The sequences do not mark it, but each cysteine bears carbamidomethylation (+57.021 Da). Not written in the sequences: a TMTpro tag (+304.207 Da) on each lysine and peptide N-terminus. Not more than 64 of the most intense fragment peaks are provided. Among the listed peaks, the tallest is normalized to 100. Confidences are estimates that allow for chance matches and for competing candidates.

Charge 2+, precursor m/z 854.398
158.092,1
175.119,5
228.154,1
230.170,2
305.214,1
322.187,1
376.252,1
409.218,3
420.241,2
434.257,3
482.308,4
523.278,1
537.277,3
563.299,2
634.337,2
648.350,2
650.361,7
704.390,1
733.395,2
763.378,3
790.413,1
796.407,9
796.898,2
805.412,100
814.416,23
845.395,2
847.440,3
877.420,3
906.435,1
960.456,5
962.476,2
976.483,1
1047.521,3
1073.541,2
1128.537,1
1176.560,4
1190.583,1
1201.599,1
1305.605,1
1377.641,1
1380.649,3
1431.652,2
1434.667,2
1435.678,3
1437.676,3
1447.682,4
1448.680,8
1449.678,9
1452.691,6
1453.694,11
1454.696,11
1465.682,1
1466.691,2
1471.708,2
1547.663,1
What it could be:
1) EEAENT[+79.9663]LQSFR, probability 99%
Mods: phosphorylation on T6
Chemical formula: C63[13C]7H112N17[15N]2O28P
Species: Homo sapiens
Observed mass: 1706.781 Da
Labelled peaks:
| m/z | ion |
|---|---|
| 175.119 | y1 |
| 322.187 | y2 |
| 409.218 | y3 |
| 537.277 | y4 |
| 650.361 | y5 |
| 434.257 | b1 |
| 563.299 | b2 |
| 634.337 | b3 |
| 763.378 | b4 |
| 877.420 | b5 |
| 158.092 | y1-NH3 |
| 733.395 | y6-H3PO4 |
| 847.440 | y7-H3PO4 |
| 976.483 | y8-H3PO4 |
| 1047.521 | y9-H3PO4 |
| 1176.560 | y10-H3PO4 |
| 960.456 | b6-H3PO4 |
| 1073.541 | b7-H3PO4 |
| 1201.599 | b8-H3PO4 |
| 805.412 | prec-H3PO4++ |
| 845.395 | prec-H2O++ |
| 305.214 | tag ion |

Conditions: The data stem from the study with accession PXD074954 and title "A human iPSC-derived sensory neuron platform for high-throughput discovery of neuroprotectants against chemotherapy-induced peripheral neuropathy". The sample originates from Homo sapiens. The sample: run type: fraction series; extract: Fe-NTA phosphopeptide enrichment; fraction: 17. Digestion was done with trypsin. MS instrument: Orbitrap Ascend | fragmentation: HCD.